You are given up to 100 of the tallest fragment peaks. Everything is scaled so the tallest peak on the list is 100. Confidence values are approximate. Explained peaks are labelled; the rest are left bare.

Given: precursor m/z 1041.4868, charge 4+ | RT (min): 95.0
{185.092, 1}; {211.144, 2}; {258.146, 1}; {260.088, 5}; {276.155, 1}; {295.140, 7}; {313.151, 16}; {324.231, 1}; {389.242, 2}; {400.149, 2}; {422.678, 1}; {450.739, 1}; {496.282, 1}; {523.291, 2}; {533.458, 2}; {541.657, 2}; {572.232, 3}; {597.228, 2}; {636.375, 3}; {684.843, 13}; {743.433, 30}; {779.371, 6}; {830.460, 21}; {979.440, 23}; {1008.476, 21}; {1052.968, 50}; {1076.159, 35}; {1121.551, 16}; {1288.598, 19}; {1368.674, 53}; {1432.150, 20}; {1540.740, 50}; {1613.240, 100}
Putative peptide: none found

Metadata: Sample source (organism): Homo sapiens. Conditions of this sample: clinical group: ovarian cancer metastasis; extract: ECM enrichment, urea solubilization, trypsin digest. Enzyme: trypsin. The measurements were made on Q Exactive.